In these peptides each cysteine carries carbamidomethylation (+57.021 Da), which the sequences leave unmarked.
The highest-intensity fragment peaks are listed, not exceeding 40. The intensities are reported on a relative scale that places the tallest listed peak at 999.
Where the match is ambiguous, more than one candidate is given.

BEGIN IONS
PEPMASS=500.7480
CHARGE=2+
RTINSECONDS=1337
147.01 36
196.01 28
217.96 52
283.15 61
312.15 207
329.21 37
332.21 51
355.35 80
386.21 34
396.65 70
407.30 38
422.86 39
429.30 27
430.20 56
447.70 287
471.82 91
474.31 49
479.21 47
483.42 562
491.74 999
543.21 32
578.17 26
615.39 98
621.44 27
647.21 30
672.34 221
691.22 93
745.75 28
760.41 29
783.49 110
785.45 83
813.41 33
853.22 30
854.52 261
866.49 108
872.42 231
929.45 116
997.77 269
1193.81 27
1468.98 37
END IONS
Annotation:
491.74,prec-18^2
854.52,b9
872.42,y8
672.34,y6
312.15,b4-17
929.45,y9
783.49,b8
615.39,y5
785.45,y7
355.35,y3
217.96,y2
329.21,b4
147.01,y1
386.21,b5
Top hit: AGSLGEMHAK
Assignment confidence: 99%
Calculated mass: 999.4808 Da; Cleavages seen: 8 of 9; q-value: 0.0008; Protein: Propionyl-CoA carboxylase beta chain (pccB, A0A975BR10); Taxon: Desulfonema magnum; Order not shown by the fragments: E6-M7

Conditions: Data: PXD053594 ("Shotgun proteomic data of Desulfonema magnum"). Taxonomy: Desulfonema magnum str. Montpellier. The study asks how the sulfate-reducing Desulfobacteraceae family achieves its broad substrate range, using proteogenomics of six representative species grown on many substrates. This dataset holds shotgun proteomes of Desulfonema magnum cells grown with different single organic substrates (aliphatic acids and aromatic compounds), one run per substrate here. The sample: material: cells; medium: benzoate; extract: whole-cell lysate, in-solution tryptic digest (shotgun). Peptides were produced with trypsin as the protease. Spectrometer: Bruker Daltonics amaZon series. MS2 resolution: low (0.5 m/z tolerance).